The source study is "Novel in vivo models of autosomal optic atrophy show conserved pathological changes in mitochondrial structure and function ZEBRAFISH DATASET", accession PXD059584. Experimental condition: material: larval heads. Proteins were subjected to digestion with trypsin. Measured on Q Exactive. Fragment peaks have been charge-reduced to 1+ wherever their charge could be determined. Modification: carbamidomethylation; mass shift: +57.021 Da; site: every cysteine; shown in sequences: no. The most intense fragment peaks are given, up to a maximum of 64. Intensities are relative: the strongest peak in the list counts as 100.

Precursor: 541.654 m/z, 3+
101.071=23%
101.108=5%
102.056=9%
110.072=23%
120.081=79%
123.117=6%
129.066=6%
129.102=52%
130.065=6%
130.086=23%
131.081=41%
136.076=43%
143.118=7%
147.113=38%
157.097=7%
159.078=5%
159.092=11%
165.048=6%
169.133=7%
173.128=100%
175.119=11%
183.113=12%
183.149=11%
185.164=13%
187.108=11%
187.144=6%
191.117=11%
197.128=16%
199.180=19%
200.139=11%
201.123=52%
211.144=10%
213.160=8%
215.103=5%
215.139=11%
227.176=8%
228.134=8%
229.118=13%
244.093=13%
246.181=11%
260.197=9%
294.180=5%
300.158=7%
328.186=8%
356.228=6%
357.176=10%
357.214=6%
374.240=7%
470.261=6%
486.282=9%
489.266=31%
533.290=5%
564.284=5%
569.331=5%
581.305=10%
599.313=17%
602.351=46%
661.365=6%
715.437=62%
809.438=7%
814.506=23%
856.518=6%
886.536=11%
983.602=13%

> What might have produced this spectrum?
  TVAGVNGPLVILDQVK (99%)

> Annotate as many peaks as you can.
- a(2), 173.128
- y(6), 715.437
- b(2), 201.123
- y(1)-H2O, 129.102
- y(5), 602.351
- y(1), 147.113
- y(4), 489.266
- Imm-Q, 101.071
- y(1)-NH3, 130.086
- y(7), 814.506
- IL-CO internal, 199.180
- b(7), 599.313
- LV-CO internal, 185.164
- LD internal, 229.118
- DQ internal, 244.093
- b(2)-H2O, 183.113
- PL-CO internal, 183.149
- y(2), 246.181
- QV-CO internal, 200.139
- PL internal, 211.144
- LDQ internal, 357.176
- b(7)-H2O, 581.305
- LV internal, 213.160
- IL internal, 227.176
- QV internal, 228.134
- GV internal, 157.097
- y(3), 374.240
- y(3)-H2O, 356.228
- AG internal, 129.066
- y(3)-NH3, 357.214
- ILDQ internal, 470.261
- Imm-K, 101.108

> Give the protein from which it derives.
Vacuolar proton pump subunit B (atp6v1b2, Q8QHA6), residues 48 to 63.

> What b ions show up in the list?
b2 and b7.